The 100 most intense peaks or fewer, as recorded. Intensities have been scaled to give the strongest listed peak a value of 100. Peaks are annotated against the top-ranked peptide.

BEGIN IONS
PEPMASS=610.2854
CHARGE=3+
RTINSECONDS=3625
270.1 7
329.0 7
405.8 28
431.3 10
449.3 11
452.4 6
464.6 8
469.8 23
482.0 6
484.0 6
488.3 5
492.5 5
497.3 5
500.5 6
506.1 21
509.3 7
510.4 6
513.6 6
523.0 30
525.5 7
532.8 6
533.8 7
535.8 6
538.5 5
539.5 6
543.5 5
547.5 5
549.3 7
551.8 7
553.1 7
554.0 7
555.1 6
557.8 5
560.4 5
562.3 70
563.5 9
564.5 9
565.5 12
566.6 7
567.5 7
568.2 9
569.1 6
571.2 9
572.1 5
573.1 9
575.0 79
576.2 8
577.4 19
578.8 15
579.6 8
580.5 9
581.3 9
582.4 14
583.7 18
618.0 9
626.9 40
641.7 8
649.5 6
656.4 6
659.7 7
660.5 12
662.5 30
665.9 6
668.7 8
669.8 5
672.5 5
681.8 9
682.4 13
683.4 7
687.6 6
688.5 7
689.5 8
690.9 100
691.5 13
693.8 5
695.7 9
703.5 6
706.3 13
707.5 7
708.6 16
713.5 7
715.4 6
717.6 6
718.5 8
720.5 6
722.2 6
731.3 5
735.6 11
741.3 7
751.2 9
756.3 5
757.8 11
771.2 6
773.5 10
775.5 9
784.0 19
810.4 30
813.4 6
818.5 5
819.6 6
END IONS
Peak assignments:
y5 509.3
y6 +F 656.4
y7 +G 713.5
y8 +P 810.4
y8++ 405.8
y9++ +K 469.8
y11++ +GQ 562.3
y12++ +E 626.9
y13++ +A 662.5
y14++ +G 690.9
y15++ +W 784.0
b3 +(fo)-FSW 449.3
b5 +GA 577.4
b6 +E 706.3
b13++ 689.5
b6 iso1 707.5
Candidate sequences:
#1 (fo)-FSWGAEGQKPGFGYGGR, 70%
#2 FS(fo)WGAEGQKPGFGYGGR, 15%
Observed mass: 1827.834 Da

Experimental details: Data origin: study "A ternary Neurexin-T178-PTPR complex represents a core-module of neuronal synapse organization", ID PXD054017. The study's record names Mus musculus and Rattus norvegicus. Conditions of this sample: material: brain membrane fraction; treatment: affinity purification with anti-RTN4R; method: Orbitrap Elite, CID top10. The digest was prepared with trypsin. MS2 resolution: low (0.5 m/z tolerance).